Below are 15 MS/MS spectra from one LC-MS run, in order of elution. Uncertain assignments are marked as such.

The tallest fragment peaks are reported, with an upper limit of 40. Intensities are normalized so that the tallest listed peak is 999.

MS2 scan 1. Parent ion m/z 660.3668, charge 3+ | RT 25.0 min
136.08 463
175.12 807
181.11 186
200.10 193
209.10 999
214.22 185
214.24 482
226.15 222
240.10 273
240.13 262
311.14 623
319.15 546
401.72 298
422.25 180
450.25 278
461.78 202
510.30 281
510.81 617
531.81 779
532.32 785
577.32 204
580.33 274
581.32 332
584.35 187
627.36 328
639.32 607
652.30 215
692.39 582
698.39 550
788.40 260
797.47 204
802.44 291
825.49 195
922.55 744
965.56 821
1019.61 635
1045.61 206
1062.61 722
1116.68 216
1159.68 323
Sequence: HAQIGGKQPPPAVAPK[+43.0058]PSR
ID confidence: 85%
Alternative assignments: another sequence or form - 15%
Error: -3.8 ppm; Residues the ladder does not order: H1-A2, Q3-I4, G5-K7, P11-A12, P15-S18
Peak annotations: 209.10 is b2, 965.56 is y9, 175.12 is y1, 532.32 is y10++ 13C, 531.81 is y10++, 1062.61 is y10, 692.39 is b7, 698.39 is y6, 319.15 is b3-H2O, 627.36 is y5, 401.72 is b8-H2O++, 802.44 is b8-H2O, 450.25 is b4, 580.33 is y11++, 797.47 is y7, 200.10 is internal AQ, 181.11 is a2, 422.25 is a4

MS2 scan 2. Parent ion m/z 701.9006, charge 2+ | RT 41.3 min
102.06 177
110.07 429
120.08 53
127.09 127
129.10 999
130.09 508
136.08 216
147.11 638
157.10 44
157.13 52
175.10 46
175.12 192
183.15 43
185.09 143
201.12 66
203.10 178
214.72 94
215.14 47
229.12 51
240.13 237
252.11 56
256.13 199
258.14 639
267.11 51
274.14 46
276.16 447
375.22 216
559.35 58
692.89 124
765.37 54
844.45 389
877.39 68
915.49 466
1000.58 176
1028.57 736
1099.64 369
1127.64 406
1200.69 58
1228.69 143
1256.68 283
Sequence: TTAVTRVDALVEK
ID confidence: 99%
Error: +2.8 ppm; Termini: one end was not made by the enzyme; Residues the ladder does not order: V4-D8
Peak annotations: 129.10 is y1-H2O, 1028.57 is b10, 258.14 is y2-H2O, 147.11 is y1, 130.09 is y1-NH3, 915.49 is b9, 276.16 is y2, 1127.64 is b11, 844.45 is b8, 1099.64 is a11, 1256.68 is b12, 375.22 is y3, 256.13 is b3-H2O, 203.10 is b2, 102.06 is Imm-E, 1000.58 is a10, 185.09 is b2-H2O, 1228.69 is a12, 692.89 is precursor-H2O++, 201.12 is internal VT, 1200.69 is y11, 559.35 is y5, 229.12 is internal VE, 274.14 is b3, 175.10 is a2

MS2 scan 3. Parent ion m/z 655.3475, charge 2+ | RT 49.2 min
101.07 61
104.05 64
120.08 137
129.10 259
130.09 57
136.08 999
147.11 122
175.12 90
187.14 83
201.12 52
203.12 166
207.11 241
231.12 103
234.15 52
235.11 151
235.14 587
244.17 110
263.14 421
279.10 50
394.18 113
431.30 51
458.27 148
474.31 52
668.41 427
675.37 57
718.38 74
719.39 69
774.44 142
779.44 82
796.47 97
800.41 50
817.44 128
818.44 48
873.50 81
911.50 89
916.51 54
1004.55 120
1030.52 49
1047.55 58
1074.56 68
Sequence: YVMVVEDGK[+43.0058]VK
ID confidence: 85%
Alternative assignments: another sequence or form - 15%
Error: +4.3 ppm; Residues the ladder does not order: Y1-V2, E6-D7, G8-V10
Peak annotations: 136.08 is Imm-Y, 235.14 is a2, 263.14 is b2, 129.10 is y1-H2O, 203.12 is internal VM-CO, 817.44 is y7, 147.11 is y1, 394.18 is b3, 231.12 is internal VM, 718.38 is y6, 104.05 is Imm-M, 1047.55 is y9, 130.09 is y1-NH3, 916.51 is y8, 474.31 is y4, 800.41 is y7-NH3, 1030.52 is y9-NH3

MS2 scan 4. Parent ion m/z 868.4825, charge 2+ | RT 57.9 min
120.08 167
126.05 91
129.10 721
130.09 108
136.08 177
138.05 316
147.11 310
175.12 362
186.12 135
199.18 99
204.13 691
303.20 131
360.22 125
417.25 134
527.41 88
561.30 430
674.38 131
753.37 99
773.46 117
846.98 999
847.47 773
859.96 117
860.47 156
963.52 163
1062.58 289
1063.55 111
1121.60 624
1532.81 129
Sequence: MREYK[+43.0058]LVVLGSGGVGK
ID confidence: 80%
Alternative assignments: another sequence or form - 20%
Peak annotations: 129.10 is y1-H2O, 204.13 is y2, 561.30 is y7, 147.11 is y1, 1062.58 is b8, 136.08 is Imm-Y, 963.52 is b7, 860.47 is precursor-NH3++ 13C, 186.12 is y2-H2O, 417.25 is y5, 303.20 is y3, 674.38 is y8, 1532.81 is b14, 360.22 is y4, 773.46 is y9, 859.96 is precursor-NH3++, 130.09 is y1-NH3

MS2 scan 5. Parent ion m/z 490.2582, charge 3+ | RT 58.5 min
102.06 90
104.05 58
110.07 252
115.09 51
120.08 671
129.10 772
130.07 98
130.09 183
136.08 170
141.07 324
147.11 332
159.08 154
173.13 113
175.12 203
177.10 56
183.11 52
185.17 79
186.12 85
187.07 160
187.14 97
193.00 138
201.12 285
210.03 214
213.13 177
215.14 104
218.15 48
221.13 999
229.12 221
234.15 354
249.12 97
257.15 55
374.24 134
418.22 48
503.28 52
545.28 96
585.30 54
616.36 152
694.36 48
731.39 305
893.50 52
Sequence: ADLSGMGKDLFVSK with an M+1 precursor
ID confidence: 80%
Alternative assignments: another sequence or form - 20%
Peak annotations: 129.10 is y1-H2O, 120.08 is Imm-F, 234.15 is y2, 147.11 is y1, 130.09 is y1-NH3, 187.07 is b2, 159.08 is a2, 104.05 is Imm-M, 893.50 is y8

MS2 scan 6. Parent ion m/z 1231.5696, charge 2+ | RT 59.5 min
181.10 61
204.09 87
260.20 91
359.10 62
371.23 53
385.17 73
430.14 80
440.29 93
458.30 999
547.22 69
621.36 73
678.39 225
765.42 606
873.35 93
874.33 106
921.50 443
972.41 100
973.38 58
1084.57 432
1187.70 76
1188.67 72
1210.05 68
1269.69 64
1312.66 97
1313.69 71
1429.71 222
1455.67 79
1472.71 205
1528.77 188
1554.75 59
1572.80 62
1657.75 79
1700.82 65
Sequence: VDC[+57.0215]TANTEVC[+57.0215]GK[+43.0058]YGVSGYPTLK
ID confidence: 80%
Alternative assignments: another sequence or form - 20%
Peak annotations: 458.30 is y4, 765.42 is y7, 921.50 is y9, 1084.57 is y10, 678.39 is y6, 1472.71 is y13, 874.33 is b8-NH3, 972.41 is b9-H2O, 1312.66 is y12, 440.29 is y4-H2O, 873.35 is b8-H2O, 260.20 is y2, 1455.67 is y13-NH3, 621.36 is y5, 547.22 is b5, 1700.82 is y15, 1554.75 is y14-NH3, 973.38 is b9-NH3

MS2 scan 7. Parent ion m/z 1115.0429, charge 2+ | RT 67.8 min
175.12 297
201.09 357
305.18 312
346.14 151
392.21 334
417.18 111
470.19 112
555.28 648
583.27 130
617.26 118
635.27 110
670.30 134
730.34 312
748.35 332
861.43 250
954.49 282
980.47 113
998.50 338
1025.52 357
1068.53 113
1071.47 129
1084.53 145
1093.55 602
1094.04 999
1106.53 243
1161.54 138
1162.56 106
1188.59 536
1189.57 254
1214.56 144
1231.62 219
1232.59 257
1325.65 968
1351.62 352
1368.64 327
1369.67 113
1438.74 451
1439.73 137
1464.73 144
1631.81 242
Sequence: AEADFTLIHYAGK[+43.0058]VDYSSAK
ID confidence: 85%
Alternative assignments: another sequence or form - 15%
Error: -1.7 ppm; Residues the ladder does not order: A1-E2, A3-T6, G12-V14, S18-K20
Peak annotations: 555.28 is y5, 201.09 is b2, 1351.62 is y12-NH3, 998.50 is b9, 392.21 is y4, 748.35 is b7, 1368.64 is y12, 305.18 is y3, 730.34 is b7-H2O, 1232.59 is b11, 861.43 is b8, 1106.53 is precursor-NH3++, 1214.56 is b11-H2O, 1464.73 is y13-NH3, 1161.54 is b10, 670.30 is y6, 617.26 is b6-H2O, 1068.53 is y10, 980.47 is b9-H2O, 635.27 is b6

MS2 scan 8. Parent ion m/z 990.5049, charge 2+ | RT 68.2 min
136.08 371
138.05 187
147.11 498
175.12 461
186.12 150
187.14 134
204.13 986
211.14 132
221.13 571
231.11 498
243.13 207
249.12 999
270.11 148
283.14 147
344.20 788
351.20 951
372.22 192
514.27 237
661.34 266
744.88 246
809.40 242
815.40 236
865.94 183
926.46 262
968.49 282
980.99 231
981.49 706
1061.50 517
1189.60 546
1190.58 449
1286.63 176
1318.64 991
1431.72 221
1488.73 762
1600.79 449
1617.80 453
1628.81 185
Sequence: FTIEGLEKERDFYFGK with an M+1 precursor
ID confidence: 99%
Residues the ladder does not order: F1-T2, L6-E7, E9-D11
Peak annotations: 249.12 is b2, 1318.64 is b11, 204.13 is y2, 351.20 is y3, 344.20 is b3-H2O, 1488.73 is y12, 981.49 is precursor-NH3++, 221.13 is a2, 1189.60 is y9, 1061.50 is y8, 147.11 is y1, 231.11 is b2-H2O, 1617.80 is y13, 1600.79 is y13-NH3, 136.08 is Imm-Y, 661.34 is y5, 744.88 is y12++, 809.40 is y13++, 514.27 is y4, 980.99 is precursor-H2O++, 1431.72 is y11, 243.13 is internal IE, 1628.81 is b13, 865.94 is y14++, 186.12 is y2-H2O

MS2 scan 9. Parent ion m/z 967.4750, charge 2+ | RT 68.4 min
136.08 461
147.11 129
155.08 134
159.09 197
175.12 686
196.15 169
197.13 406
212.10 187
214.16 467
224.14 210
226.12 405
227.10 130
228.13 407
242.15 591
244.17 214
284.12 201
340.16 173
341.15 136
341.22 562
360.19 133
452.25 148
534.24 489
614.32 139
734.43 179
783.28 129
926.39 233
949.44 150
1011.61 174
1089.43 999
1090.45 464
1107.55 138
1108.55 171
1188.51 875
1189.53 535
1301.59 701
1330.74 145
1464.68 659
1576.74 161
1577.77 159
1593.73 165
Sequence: QLVQYIVYYNDQC[+57.0215]AR with an M+1 precursor
ID confidence: 99%
Residues the ladder does not order: Q1-L2, Y9-D11, Q12-A14
Peak annotations: 1089.43 is y8, 1188.51 is y9, 1301.59 is y10, 175.12 is y1, 1464.68 is y11, 242.15 is b2, 341.22 is b3, 534.24 is y4, 214.16 is a2, 136.08 is Imm-Y, 228.13 is internal VQ, 926.39 is y7, 224.14 is b2-H2O, 452.25 is b4-NH3, 614.32 is b5-H2O

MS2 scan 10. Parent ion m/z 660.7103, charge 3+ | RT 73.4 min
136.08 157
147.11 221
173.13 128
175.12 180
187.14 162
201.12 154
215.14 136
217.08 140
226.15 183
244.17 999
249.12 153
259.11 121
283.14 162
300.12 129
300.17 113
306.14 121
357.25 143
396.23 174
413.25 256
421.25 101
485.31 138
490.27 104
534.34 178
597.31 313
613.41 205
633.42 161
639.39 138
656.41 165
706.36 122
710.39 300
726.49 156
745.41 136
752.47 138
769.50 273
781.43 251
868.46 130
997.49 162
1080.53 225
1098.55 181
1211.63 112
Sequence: KYSAFLASETLIK[+43.0058]QIPK
ID confidence: 90%
Error: -0.0 ppm; Residues the ladder does not order: K1-F5
Peak annotations: 244.17 is y2, 597.31 is b5, 710.39 is b6, 769.50 is y6, 413.25 is internal IK[+43.0058]Q, 781.43 is b7, 1080.53 is b10-H2O, 147.11 is y1, 226.15 is y2-H2O, 1098.55 is b10, 656.41 is y5, 997.49 is b9, 187.14 is internal TL-CO, 136.08 is Imm-Y, 357.25 is y3, 217.08 is internal SE, 752.47 is y6-NH3, 485.31 is y4, 639.39 is y5-NH3, 215.14 is internal TL, 868.46 is b8, 306.14 is internal SAF, 300.17 is internal K[+43.0058]Q, 1211.63 is b11

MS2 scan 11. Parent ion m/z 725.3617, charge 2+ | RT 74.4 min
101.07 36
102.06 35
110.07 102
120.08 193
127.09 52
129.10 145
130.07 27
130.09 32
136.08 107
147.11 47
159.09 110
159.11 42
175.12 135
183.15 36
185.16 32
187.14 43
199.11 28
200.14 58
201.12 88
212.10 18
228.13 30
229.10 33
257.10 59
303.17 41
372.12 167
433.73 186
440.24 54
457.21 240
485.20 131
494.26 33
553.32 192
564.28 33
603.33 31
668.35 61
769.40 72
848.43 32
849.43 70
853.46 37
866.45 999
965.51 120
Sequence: C[+39.9949]LDIVPTDIHQR
ID confidence: 75%
Alternative assignments: another sequence or form - 25%
Peak annotations: 866.45 is y7, 457.21 is a4, 553.32 is y4, 433.73 is y7++, 372.12 is b3, 175.12 is y1, 485.20 is b4, 965.51 is y8, 110.07 is Imm-H, 769.40 is y6, 849.43 is y7-NH3, 668.35 is y5, 257.10 is b2, 440.24 is y3, 303.17 is y2, 101.07 is Imm-Q, 564.28 is internal PTDIH, 229.10 is a2, 848.43 is y7-H2O, 199.11 is internal PT

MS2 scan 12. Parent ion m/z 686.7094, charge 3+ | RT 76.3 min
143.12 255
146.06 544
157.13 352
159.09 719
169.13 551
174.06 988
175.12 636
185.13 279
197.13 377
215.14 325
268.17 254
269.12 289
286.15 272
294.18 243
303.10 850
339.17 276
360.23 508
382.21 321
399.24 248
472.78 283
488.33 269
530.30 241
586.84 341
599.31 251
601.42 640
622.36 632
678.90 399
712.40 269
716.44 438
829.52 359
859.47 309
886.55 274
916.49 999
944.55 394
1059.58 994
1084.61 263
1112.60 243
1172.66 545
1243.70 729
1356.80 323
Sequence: KPVDM[+15.9949]NIAINNIKNSKNK with an M+1 precursor
ID confidence: 60%
Alternative assignments: another sequence or form - 40%
Peak annotations: 916.49 is y16++, 1059.58 is y9, 1243.70 is y11, 622.36 is y11++, 1172.66 is y10, 678.90 is y12++, 586.84 is y10++, 1356.80 is y12, 530.30 is y9++

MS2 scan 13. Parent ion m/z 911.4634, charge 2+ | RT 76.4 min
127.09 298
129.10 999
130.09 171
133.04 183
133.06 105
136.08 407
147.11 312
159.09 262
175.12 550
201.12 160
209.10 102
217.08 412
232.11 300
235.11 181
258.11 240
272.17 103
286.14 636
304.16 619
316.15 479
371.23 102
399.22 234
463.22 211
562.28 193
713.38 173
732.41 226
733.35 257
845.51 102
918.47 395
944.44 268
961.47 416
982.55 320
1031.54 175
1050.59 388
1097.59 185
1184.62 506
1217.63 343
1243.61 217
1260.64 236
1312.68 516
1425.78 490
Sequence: SEVFVWIGK[+43.0058]GASVDER
ID confidence: 70%
Alternative assignments: another sequence or form - 30%
Peak annotations: 304.16 is y2, 175.12 is y1, 316.15 is b3, 961.47 is y9, 217.08 is b2, 918.47 is b8, 1217.63 is b11, 944.44 is y9-NH3, 159.09 is Imm-W, 733.35 is y7, 1260.64 is y11, 1243.61 is y11-NH3, 463.22 is b4, 562.28 is b5

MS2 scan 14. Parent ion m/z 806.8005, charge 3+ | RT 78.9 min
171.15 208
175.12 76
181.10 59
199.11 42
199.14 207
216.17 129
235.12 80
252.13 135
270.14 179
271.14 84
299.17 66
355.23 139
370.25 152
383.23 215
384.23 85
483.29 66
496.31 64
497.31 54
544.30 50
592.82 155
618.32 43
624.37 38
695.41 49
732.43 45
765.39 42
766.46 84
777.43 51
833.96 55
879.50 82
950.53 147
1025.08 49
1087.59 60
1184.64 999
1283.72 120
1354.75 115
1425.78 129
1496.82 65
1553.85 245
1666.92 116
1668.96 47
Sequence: IGALTEKVGHNRQLTLGNLNIR with an M+1 precursor
ID confidence: 30%
Alternative assignments: another sequence or form - 70%
Peak annotations: 355.23 is b4, 175.12 is y1, 695.41 is b7-H2O

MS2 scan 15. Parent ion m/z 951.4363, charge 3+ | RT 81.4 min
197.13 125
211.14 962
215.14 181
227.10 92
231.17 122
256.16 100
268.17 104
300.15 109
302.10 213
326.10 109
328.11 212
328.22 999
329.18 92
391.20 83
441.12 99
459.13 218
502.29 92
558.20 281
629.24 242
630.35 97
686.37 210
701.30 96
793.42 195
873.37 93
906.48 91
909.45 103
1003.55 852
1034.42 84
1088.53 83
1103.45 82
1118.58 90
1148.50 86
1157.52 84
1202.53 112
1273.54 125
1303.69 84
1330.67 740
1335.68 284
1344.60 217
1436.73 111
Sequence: GLEFEYGGFENNYPDDPLYQEVVR with an M+2 precursor
ID confidence: 85%
Alternative assignments: another sequence or form - 15%
Residues the ladder does not order: G1-E3, E5-Y13, P14-D15, P17-L18, E21-R24
Peak annotations: 1003.55 is y8, 1330.67 is y11, 328.11 is internal PDD, 793.42 is y6, 1202.53 is y20++, 300.15 is b3, 630.35 is y5, 502.29 is y4, 1118.58 is y9

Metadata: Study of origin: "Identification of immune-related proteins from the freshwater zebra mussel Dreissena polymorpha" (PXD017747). Origin (species): Dreissena polymorpha. enzyme=trypsin. MS/MS acquired on Q Exactive HF.